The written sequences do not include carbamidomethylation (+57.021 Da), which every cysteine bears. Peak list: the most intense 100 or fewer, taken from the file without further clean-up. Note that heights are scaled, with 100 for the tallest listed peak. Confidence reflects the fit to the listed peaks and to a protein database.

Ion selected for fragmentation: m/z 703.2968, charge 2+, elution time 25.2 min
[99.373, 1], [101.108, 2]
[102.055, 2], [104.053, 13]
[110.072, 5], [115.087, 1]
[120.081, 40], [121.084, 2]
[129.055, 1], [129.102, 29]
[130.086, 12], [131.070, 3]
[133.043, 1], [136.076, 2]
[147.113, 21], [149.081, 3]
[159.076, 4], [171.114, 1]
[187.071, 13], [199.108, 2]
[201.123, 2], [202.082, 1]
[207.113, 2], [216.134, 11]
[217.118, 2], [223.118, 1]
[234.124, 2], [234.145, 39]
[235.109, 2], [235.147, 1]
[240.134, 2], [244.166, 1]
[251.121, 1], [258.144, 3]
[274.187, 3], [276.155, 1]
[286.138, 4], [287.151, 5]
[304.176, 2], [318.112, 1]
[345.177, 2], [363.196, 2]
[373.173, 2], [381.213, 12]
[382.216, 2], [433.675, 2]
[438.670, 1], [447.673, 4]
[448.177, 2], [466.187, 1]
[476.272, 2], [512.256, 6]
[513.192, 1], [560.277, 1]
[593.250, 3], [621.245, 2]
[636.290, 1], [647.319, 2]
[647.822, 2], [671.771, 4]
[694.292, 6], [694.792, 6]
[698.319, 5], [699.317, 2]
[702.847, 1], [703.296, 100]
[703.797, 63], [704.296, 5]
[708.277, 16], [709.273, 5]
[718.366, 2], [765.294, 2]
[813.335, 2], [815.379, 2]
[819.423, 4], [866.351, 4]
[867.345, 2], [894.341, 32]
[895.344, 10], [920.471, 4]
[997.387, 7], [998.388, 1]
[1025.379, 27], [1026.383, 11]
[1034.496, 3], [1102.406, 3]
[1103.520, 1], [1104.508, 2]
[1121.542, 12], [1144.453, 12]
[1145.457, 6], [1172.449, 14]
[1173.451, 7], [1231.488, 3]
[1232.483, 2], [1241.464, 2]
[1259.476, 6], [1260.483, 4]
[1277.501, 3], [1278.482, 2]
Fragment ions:
m/z 101.108: imm K
m/z 102.055: imm E
m/z 104.053: imm M
m/z 120.081: imm F
m/z 121.084: imm F iso1
m/z 129.102: y1-H2O
m/z 130.086: y1-NH3
m/z 133.043: imm C(cam)
m/z 147.113: y1
m/z 207.113: int(FS-CO)
m/z 216.134: y2-H2O
m/z 217.118: y2-NH3
m/z 234.145: y2
m/z 235.109: int(FS)
m/z 235.147: y2 iso1
m/z 287.151: b2-NH3
m/z 304.176: b2
m/z 318.112: int(GEM)
m/z 381.213: y3
m/z 382.216: y3 iso1
m/z 438.670: b7-H2O^2
m/z 447.673: b7^2
m/z 448.177: b7^2 iso1
m/z 512.256: y4
m/z 513.192: b8^2
m/z 593.250: b4
m/z 621.245: b10-H2O^2
m/z 694.292: precursor-H2O^2
m/z 694.792: precursor-H2O^2 iso1
m/z 698.319: y6
m/z 699.317: y6 iso1
m/z 703.296: precursor^2
m/z 703.797: precursor^2 iso1
m/z 704.296: precursor^2 iso2
m/z 708.277: b5
m/z 765.294: b6
m/z 813.335: y7
m/z 866.351: a7
m/z 894.341: b7
m/z 895.344: b7 iso1
m/z 997.387: a8
m/z 998.388: a8 iso1
m/z 1025.379: b8
m/z 1026.383: b8 iso1
m/z 1102.406: y9
m/z 1144.453: a9
m/z 1145.457: a9 iso1
m/z 1172.449: b9
m/z 1173.451: b9 iso1
m/z 1231.488: a10
m/z 1232.483: a10 iso1
m/z 1241.464: b10-H2O
m/z 1259.476: b10
m/z 1260.483: b10 iso1
Best hit: FRCEDGEMFSK (prob. 0.99)
Modifications: only the fixed ones
Elemental formula: C59H88N16O20S2
Intensity explained: 83%
Cleavages seen: 8 of 10
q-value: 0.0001
Stretches of unproven order: F1-R2, C3-E4
Another precursor seems to contribute: DAVSNTTNQLESK, 2+, precursor 703.84. Ions: b2 187.071, b3 286.138, b4 373.173, y4 476.272, y7 819.423, y8 920.471, y10 1121.542

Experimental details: The sample was sourced from Mus musculus. The sample: strain: B16F10; material: cells; genotype: stable expression of TurboID-MFN2; extract: streptavidin pull-down of biotinylated proteins. Enzyme used for proteolysis: trypsin. Fragmentation was carried out by HCD, with Q Exactive as the instrument.